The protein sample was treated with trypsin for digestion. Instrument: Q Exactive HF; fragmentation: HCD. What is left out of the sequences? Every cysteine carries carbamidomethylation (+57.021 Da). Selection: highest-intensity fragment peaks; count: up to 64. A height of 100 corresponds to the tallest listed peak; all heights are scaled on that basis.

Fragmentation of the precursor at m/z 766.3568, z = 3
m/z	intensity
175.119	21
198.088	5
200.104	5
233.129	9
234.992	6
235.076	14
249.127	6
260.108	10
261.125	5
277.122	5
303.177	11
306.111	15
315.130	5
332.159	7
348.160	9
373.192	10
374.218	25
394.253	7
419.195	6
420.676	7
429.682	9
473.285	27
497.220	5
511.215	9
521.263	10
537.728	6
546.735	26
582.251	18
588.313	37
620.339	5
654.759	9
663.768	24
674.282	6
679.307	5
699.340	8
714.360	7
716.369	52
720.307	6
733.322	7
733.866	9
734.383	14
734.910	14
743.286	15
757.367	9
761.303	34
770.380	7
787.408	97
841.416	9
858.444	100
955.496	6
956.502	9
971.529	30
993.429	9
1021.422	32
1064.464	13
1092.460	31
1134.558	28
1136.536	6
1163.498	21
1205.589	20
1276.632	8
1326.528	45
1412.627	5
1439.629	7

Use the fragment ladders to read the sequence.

The precursor is at m/z 766.3568, its charge is 3+, and its neutral mass is 2296.049 Da.

y series from the C-terminal end, starting value H2O + H+ (19.018):
y1 175.119: +156.101 = R
y2 303.177: +128.058 = Q
y3 374.218: +71.041 = A
y4 473.285: +99.067 = V
y5 588.313: +115.028 = D
y6 716.369: +128.056 = Q
y7 787.408: +71.039 = A
y8 858.444: +71.036 = A
y9 971.529: +113.085 = L/I
y10 1134.558: +163.029 = M(+31.99)
y11 1205.589: +71.031 = A
y12 1276.632: +71.043 = A
Subtracting the last y ion from MH+: 1020.42 = a gap, not read here

Stepping through the b ions from the N-terminus, beginning from a proton (1.007):
b 674.282: +673.275 = a gap, not read here
b 761.303: +87.021 = S
b 1021.422: +260.119 = a gap, perhaps L/I + M(+15.99), or P + Y
b 1092.460: +71.038 = A
b 1163.498: +71.038 = A
b 1326.528: +163.030 = M(+31.99)

That gives [673.275]S[260.119]AAM[Dioxidation]LAAQDVAQR; these steps do not settle the rest. Leu and Ile weigh the same, so both are written L.

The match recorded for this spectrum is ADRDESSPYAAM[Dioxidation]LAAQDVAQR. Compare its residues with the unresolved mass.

- ADRDES: calculated 673.267, observed 673.275
- PY: calculated 260.116, observed 260.119
Its calculated mass is 2296.039 Da, and the precursor gives 2296.049.

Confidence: 90%
Ion assignments:
m/z 175.119: y1
m/z 200.104: internal-AQ
m/z 233.129: internal-PY-CO
m/z 235.076: internal-AM[Dioxidation]
m/z 249.127: internal-M[Dioxidation]L-CO
m/z 261.125: internal-PY
m/z 277.122: internal-M[Dioxidation]L
m/z 303.177: y2
m/z 306.111: internal-AAM[Dioxidation]
m/z 315.130: internal-AQD
m/z 332.159: internal-PYA
m/z 348.160: internal-AM[Dioxidation]L
m/z 374.218: y3
m/z 419.195: internal-SPYA
m/z 420.676: b8-H2O++
m/z 429.682: b8++
m/z 473.285: y4
m/z 511.215: b9++
m/z 537.728: b10-H2O++
m/z 546.735: b10++
m/z 582.251: b11++
m/z 588.313: y5
m/z 654.759: b12-H2O++
m/z 663.768: b12++
m/z 674.282: b6
m/z 699.340: y6-NH3
m/z 716.369: y6
m/z 720.307: b13++
m/z 761.303: b7
m/z 770.380: y7-NH3
m/z 787.408: y7
m/z 841.416: y8-NH3
m/z 858.444: y8
m/z 971.529: y9
m/z 993.429: a9
m/z 1021.422: b9
m/z 1064.464: a10
m/z 1092.460: b10
m/z 1134.558: y10
m/z 1163.498: b11
m/z 1205.589: y11
m/z 1276.632: y12
m/z 1326.528: b12